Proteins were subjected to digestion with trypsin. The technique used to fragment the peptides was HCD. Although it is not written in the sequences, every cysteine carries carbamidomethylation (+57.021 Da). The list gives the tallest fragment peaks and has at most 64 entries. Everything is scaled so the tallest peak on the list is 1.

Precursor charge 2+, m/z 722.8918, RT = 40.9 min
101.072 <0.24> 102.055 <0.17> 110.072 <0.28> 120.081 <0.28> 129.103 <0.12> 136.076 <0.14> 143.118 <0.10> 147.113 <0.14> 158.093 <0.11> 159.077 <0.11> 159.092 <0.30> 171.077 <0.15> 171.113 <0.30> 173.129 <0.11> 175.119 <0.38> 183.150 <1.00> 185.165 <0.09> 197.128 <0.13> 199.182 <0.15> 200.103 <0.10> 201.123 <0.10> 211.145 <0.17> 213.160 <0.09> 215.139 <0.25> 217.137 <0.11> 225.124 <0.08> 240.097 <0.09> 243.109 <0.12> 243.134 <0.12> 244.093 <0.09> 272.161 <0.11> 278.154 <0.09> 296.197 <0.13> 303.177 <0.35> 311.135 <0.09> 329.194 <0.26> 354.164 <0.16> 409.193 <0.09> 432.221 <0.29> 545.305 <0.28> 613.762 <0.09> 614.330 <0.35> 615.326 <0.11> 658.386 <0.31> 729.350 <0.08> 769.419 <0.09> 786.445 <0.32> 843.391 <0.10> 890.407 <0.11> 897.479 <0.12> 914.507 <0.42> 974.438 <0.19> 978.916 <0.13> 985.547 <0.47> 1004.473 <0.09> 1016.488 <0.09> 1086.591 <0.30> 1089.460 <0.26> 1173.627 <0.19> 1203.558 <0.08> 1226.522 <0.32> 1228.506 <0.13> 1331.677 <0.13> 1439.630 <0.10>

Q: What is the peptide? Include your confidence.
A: IGTSTAQQLLEQR
Estimated probability: 99%

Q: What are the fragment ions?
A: 175.119 [y1], 303.177 [y2], 432.221 [y3], 545.305 [y4], 658.386 [y5], 786.445 [y6], 914.507 [y7], 985.547 [y8], 1086.591 [y9], 1173.627 [y10], 171.113 [b2], 272.161 [b3], 158.093 [y1-NH3], 769.419 [y6-NH3], 897.479 [y7-NH3], 143.118 [a2], 101.072 [imm. Q], 102.055 [imm. E]

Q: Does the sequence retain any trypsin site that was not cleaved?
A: None present.

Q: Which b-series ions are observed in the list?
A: b2 and b3.

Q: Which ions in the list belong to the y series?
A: y1, y2, y3, y4, y5, y6, y7, y8, y9 and y10.

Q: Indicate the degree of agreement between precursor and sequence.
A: The m/z should be 722.8914 in theory, so the error is +0.6 ppm.